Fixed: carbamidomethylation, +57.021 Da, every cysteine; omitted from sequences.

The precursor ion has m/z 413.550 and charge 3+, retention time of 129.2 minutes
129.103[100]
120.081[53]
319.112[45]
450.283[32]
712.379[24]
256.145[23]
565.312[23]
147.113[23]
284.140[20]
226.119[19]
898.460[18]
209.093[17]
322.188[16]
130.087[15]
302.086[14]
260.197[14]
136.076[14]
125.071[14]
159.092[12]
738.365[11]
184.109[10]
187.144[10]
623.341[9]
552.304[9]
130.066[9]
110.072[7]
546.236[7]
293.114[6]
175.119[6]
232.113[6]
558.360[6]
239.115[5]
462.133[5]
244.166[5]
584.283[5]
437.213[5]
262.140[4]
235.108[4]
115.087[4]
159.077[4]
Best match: DKPWFDFRK
Probability: 0.99
Modified residues: none
Molecular formula: C60H83N15O14
Theoretical neutral mass: 1237.6244 Da
Explained intensity: 51%
Bonds covered: 5 of 8
Precursor neutral mass: 1237.628 Da
Order taken from the database: D1-P3, F7-R8
Labelled peaks: 147.11 -> y1, 450.28 -> y3, 565.31 -> y4, 712.38 -> y5, 898.46 -> y6, 129.10 -> y1-H2O, 130.09 -> y1-NH3, 226.12 -> b2-H2O, 546.24 -> internal-PWFD, 120.08 -> imm(F), 159.09 -> imm(W)

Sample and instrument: The analysed material came from Homo sapiens. The protease here was trypsin. The method of fragmentation was HCD.